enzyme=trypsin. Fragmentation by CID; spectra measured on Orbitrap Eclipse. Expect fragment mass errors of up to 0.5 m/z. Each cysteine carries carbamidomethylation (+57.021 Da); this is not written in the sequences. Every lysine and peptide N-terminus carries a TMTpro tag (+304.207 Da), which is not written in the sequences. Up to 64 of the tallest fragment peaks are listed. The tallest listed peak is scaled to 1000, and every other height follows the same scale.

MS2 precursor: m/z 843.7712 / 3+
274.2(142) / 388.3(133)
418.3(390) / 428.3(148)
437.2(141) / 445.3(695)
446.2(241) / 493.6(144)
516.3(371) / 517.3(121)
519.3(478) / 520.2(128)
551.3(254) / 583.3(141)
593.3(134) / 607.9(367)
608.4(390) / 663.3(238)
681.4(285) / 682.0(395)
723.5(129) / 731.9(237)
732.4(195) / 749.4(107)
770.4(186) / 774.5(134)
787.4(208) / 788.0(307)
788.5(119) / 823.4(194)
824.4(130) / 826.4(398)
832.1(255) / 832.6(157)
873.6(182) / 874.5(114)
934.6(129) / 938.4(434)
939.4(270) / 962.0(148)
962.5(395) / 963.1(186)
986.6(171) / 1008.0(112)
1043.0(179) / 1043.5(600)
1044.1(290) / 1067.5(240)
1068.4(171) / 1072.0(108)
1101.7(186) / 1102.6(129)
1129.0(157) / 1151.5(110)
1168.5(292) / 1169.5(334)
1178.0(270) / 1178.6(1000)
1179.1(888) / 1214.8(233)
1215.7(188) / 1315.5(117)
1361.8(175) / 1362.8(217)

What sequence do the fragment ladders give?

Precursor neutral mass is 2528.292 Da (m/z 843.7712, charge state 3+).

y-ion ladder, read starting at the C-terminus, from H2O plus a proton (19.018):
y2 274.2: +255.2 = a gap that could be R + V
y3 388.3: +114.1 = N
y4 445.3: +57.0 = G
y5 516.3: +71.0 = A
y6 663.3: +147.0 = F
y7 823.4: +160.1 = C(+57.02)
y8 938.4: +115.0 = D
y9 1067.5: +129.1 = E
y10 1168.5: +101.0 = T
y11 1315.5: +147.0 = F
What remains between the final y ion and the whole peptide (MH+)? 1213.8 = unidentified residues

Starting from a proton (1.007), the b series reads from the N-terminus:
b1 418.3: +417.3 = L/I with the terminal +304.21
b2 519.3: +101.0 = T
b? 774.5: +255.2 = a gap that could be R + V
b? 873.6: +99.1 = V
b? 986.6: +113.0 = L/I
b? 1101.7: +115.1 = D
b? 1214.8: +113.1 = L/I
b? 1361.8: +147.0 = F

Sequence with mass gaps: LT<255.2>VLDLFTEDCFAGN<255.2>. Any L could be I.

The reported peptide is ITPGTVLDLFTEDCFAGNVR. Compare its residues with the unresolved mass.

PGT accounts for the 255.2 gap (calc. 255.122).
VR accounts for the 255.2 gap (calc. 255.170).
The whole peptide comes to 2528.291 Da, against 2528.292 measured.

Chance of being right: 0.99
Identified fragments: 274.2: y2, 388.3: y3, 445.3: y4, 516.3: y5, 663.3: y6, 823.4: y7, 938.4: y8, 1067.5: y9, 1168.5: y10, 1315.5: y11, 418.3: b1, 519.3: b2, 774.5: b5, 873.6: b6, 986.6: b7, 1101.7: b8, 1214.8: b9, 607.9: b9++, 1361.8: b10, 681.4: b10++, 731.9: b11++, 1043.5: b16++, 1178.6: b19++, 428.3: y4-NH3, 1151.5: y10-NH3, 787.4: b12-H2O++, 446.2: y4 isotope, 517.3: y5 isotope, 520.2: b2 isotope, 824.4: y7 isotope, 874.5: b6 isotope, 939.4: y8 isotope, 1068.4: y9 isotope, 1102.6: b8 isotope, 1215.7: b9 isotope